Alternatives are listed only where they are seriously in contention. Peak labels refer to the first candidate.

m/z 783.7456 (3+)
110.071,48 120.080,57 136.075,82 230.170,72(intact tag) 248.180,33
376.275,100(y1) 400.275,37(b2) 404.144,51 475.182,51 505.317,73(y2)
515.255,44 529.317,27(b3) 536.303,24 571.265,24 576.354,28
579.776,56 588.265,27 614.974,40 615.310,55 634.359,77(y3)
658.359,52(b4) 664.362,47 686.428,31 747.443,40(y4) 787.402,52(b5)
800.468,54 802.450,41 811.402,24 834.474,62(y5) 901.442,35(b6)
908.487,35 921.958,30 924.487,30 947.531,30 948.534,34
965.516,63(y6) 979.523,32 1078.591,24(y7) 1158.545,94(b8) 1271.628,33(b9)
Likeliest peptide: [TMT6plex]-GLEEENQELLMSLEEK[TMT6plex]
ID confidence: 0.99
PTMs: a TMT 6/10/11-plex tag on the N-terminus and a TMT 6/10/11-plex tag on K16; Theoretical neutral mass: 2348.2187 Da; Error: -1.6 ppm; Explained intensity: 45%; Bond coverage: 13 of 15; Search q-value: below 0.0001; Taxon: Felis catus; Observed mass: 2348.215 Da

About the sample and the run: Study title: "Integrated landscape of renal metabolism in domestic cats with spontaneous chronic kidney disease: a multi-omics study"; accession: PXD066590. Sample origin: Felis catus. Recorded for this sample: material: kidney cortex. Enzyme: trypsin. Spectra from Orbitrap Fusion Lumos.